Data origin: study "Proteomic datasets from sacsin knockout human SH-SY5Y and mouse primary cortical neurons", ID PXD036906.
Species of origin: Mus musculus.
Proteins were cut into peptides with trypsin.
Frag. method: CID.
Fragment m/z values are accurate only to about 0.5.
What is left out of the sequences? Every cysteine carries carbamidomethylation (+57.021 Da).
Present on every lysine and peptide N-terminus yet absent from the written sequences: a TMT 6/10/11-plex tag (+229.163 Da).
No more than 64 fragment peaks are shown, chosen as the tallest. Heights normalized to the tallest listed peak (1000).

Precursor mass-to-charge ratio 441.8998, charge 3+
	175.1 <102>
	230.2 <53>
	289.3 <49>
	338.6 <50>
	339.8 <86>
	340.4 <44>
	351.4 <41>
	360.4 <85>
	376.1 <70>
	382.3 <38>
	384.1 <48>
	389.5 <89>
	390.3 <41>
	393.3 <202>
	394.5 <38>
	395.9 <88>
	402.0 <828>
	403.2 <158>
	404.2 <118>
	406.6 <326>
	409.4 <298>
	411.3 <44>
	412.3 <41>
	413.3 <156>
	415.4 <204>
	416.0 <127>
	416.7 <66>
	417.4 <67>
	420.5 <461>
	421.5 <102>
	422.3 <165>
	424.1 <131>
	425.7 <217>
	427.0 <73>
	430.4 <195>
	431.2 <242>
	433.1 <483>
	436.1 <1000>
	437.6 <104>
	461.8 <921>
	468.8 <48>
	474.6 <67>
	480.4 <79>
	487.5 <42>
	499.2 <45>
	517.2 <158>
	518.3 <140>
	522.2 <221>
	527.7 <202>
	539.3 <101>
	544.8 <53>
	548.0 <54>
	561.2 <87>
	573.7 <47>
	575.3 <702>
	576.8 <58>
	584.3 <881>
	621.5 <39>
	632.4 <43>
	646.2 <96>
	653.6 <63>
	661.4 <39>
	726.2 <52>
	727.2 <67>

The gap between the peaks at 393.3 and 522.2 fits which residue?
Spacing 128.9 -> glutamate (E), residue mass 129.0.

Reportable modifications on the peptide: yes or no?
No, none to report.

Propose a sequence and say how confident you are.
{"YEREDLNR": "99%"}

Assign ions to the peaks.
175.1 y1, 339.8 b3++, 393.3 b1, 402.0 y6++ or y3, 436.1 prec-H2O+++, 461.8 b5++, 517.2 y4, 522.2 b2, 575.3 b7++, 646.2 y5

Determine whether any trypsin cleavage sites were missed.
1 (after R3).

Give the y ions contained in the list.
y1, y4 and y5.